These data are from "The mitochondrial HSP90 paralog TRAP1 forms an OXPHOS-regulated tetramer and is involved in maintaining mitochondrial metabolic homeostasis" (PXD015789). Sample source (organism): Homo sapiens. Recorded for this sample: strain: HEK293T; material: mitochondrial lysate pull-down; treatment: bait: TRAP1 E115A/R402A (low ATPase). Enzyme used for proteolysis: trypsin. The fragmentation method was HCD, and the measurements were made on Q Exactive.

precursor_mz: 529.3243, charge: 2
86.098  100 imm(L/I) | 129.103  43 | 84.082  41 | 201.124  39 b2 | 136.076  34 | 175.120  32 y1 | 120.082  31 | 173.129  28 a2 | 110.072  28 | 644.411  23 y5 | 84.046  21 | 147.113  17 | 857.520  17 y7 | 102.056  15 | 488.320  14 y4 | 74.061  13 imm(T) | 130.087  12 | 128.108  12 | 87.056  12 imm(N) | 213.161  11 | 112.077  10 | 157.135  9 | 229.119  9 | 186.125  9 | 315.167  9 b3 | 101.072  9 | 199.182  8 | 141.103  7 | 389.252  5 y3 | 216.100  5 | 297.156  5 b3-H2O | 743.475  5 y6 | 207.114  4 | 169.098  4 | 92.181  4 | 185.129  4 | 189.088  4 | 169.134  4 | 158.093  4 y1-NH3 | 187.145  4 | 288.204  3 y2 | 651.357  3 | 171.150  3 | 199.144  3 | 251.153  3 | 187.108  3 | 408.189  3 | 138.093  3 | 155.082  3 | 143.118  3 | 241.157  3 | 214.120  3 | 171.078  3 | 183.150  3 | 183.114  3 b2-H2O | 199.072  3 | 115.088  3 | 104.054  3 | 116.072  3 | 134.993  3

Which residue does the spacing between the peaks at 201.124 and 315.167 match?
The distance between the peaks is 114.043, which fits the residue mass of asparagine (N), 114.043.

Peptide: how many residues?
Its length is 9 residues.

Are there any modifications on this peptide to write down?
Yes, this peptide carries formylation on K5.

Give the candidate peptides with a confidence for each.
#1 VTNVK(fo)VTLR	90%

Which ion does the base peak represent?
m/z 86.098 is imm(L/I): the immonium ion of leucine or isoleucine.

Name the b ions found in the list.
b2 and b3.

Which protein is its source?
Heat shock protein 75 kDa, mitochondrial (TRAP1, Q12931), residues 594 to 602.